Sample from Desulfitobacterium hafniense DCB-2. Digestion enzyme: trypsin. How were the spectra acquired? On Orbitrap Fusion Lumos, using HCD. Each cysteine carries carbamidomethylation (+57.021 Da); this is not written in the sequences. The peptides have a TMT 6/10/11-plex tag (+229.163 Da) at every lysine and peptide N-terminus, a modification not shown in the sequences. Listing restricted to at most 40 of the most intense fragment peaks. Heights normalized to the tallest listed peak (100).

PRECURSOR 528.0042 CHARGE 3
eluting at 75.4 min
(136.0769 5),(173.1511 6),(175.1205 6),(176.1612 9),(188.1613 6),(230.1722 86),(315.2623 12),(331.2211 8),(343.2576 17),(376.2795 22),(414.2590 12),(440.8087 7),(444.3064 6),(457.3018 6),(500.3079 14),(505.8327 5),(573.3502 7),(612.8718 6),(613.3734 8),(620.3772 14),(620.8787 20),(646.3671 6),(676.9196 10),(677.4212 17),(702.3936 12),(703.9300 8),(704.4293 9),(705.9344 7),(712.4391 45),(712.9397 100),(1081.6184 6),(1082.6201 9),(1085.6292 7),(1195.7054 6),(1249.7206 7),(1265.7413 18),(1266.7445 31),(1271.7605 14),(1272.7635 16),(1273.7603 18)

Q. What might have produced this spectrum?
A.
1) LTEEFKK [98%]

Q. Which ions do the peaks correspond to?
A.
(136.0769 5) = ?,(173.1511 6) = ?,(175.1205 6) = ?,(176.1612 9) = ?,(188.1613 6) = ?,(230.1722 86) = tag ion,(315.2623 12) = a1,(331.2211 8) = ?,(343.2576 17) = b1,(376.2795 22) = y1,(414.2590 12) = ?,(440.8087 7) = y3++,(444.3064 6) = b2,(457.3018 6) = ?,(500.3079 14) = ?,(505.8327 5) = ?,(573.3502 7) = b3,(612.8718 6) = ?,(613.3734 8) = ?,(620.3772 14) = y6++,(620.8787 20) = y6++ M+1,(646.3671 6) = ?,(676.9196 10) = ?,(677.4212 17) = ?,(702.3936 12) = b4,(703.9300 8) = ?,(704.4293 9) = ?,(705.9344 7) = ?,(712.4391 45) = ?,(712.9397 100) = ?,(1081.6184 6) = ?,(1082.6201 9) = ?,(1085.6292 7) = ?,(1195.7054 6) = ?,(1249.7206 7) = ?,(1265.7413 18) = ?,(1266.7445 31) = ?,(1271.7605 14) = ?,(1272.7635 16) = ?,(1273.7603 18) = ?

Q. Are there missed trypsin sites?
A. After K6; 1 in total.

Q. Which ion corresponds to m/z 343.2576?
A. The identity of the m/z 343.2576 peak is b1: the first residue (L), charge 1+.

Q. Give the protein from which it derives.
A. Electron transfer flavoprotein alpha/beta-subunit (Dhaf_3647, B8FQX7), residues 319 to 325; it is shared, with other genes numbering 2.

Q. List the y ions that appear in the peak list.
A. y1, y3 and y6.